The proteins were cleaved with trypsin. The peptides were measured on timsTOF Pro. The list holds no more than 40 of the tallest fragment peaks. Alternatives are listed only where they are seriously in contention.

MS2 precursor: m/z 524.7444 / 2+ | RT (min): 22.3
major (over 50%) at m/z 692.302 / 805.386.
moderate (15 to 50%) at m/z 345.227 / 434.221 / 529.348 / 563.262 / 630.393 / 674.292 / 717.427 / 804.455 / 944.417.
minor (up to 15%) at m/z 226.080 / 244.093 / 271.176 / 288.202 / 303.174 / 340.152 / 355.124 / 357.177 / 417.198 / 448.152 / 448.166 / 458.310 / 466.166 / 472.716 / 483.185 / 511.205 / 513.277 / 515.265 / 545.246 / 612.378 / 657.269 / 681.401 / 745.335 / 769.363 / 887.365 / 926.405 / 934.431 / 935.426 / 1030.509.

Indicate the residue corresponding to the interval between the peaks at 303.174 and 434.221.
Delta = 131.047; match: methionine (M) (residue mass 131.040).

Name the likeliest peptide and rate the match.
NELEEMQR 99%

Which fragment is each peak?
226.08: b2-H2O, 244.09: b2, 303.17: y2, 340.15: b3-NH3, 357.18: b3, 434.22: y3, 545.25: y4-H2O, 563.26: y4, 674.29: y5-H2O, 692.30: y5, 805.39: y6, 934.43: y7

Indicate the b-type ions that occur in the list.
b2 and b3.

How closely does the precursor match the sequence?
Calculation gives m/z 524.7400, hence an error of +8.3 ppm.

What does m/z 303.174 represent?
It is y2 at m/z 303.174: the last 2 residues (QR), charge 1+.

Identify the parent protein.
Synaptosomal-associated protein 25 (SNAP25, P60880), residues 9 to 16.